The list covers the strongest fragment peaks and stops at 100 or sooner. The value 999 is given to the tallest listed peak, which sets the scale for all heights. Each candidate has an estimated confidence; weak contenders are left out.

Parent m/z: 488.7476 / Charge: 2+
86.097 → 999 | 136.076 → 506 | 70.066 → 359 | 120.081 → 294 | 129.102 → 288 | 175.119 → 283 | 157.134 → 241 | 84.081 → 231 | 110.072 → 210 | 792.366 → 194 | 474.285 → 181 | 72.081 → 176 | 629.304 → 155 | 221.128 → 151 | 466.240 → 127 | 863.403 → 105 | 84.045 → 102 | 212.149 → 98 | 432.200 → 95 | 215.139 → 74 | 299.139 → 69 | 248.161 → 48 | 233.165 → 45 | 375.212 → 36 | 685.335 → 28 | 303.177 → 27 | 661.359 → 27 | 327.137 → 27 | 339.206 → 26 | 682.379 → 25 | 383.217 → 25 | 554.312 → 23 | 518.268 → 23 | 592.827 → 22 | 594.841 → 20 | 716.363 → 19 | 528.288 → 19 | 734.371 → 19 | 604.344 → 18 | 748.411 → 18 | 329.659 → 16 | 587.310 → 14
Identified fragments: 175.12 y1+; 303.18 y2+; 466.24 y3+; 629.30 y4+; 792.37 y5+; 863.40 y6+; 432.20 y6++; 157.13 a2+; 84.05 imm(Q-NH3); 86.10 imm(L/I); 136.08 imm(Y)
Rank 1: LAYYYQR
Confidence: firm
Other contenders: none
Elemental formula: C47H65N11O12; Monoisotopic mass: 975.4814 Da; Backbone bonds with an ion: 6 of 6; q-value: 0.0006

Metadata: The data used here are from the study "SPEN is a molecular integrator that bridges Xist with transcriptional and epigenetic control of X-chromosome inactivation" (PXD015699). Sample species: Mus musculus. Conditions of this sample: material: nuclear extract; extract: GFP-trap immunoprecipitate. The digest was prepared with trypsin. Fragmentation by HCD; spectra measured on Q Exactive HF-X.